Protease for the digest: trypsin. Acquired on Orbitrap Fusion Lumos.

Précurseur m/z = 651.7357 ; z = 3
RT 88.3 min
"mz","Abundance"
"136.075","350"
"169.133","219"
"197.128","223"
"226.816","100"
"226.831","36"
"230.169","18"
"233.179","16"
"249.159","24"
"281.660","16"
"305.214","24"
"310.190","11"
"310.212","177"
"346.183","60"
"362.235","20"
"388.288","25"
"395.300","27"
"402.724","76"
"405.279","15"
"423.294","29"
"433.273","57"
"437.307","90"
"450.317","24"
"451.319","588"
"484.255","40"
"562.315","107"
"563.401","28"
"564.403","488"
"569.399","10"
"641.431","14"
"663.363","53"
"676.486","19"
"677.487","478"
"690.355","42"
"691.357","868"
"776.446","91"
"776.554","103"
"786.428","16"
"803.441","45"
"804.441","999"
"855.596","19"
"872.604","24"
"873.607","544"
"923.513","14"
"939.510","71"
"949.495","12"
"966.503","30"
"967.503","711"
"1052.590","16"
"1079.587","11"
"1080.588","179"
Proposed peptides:
1. (tmtpro)-GAEQ(deam)IYIPVLIK(tmtpro) [0.99]
Modifications: a TMTpro tag on the N-terminus, deamidation on Q4 and a TMTpro tag on K12
Formula: C80[13C]14H155N15[15N]4O24
Monoisotopic mass: 1952.1843 Da
Backbone bonds with an ion: 11 of 11
Order taken from the database: none
Labelled peaks: 136.08 (imm Y), 169.13 (internal PV-CO), 197.13 (internal PV), 305.21 (cleaved tag), 310.21 (internal IPV), 362.24 (b1), 405.28 (a2), 423.29 (internal IPVL), 433.27 (b2), 437.31 (y5++), 451.32 (y1), 562.32 (b3), 564.40 (y2), 663.36 (a4), 677.49 (y3), 691.36 (b4), 776.45 (a5), 776.55 (y4), 786.43 (b5-H2O), 804.44 (b5), 873.61 (y5), 939.51 (a6), 949.50 (b6-H2O), 967.50 (b6), 1052.59 (a7), 1080.59 (b7)